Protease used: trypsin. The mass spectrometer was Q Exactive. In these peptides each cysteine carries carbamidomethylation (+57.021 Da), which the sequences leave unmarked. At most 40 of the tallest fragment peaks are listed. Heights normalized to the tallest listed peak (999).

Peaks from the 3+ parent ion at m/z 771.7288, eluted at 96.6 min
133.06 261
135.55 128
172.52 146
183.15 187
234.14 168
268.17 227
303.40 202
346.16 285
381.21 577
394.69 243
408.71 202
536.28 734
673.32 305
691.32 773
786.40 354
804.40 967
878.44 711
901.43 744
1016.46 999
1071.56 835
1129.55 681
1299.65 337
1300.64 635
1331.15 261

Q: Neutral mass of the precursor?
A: Using (m/z − 1.00728) × 3, the mass is 2312.165 Da.

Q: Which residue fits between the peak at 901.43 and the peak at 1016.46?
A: Gap: 115.03 | Match: aspartate (D) | Residue mass: 115.03

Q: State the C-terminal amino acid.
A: Residue: lysine (K).

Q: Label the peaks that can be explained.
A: 1016.46 is y(8) | 804.40 is b(8) | 1071.56 is b(11) | 691.32 is b(7) | 901.43 is y(7) | 536.28 is b(11)++ | 1129.55 is y(9) | 381.21 is y(3) | 786.40 is y(6) | 1299.65 is y(11) | 673.32 is y(5) | 346.16 is b(7)++ | 268.17 is PLG internal | 234.14 is y(2)

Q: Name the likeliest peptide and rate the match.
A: {"PGGVHQDLPLGLLDDIYEFSK": 0.99}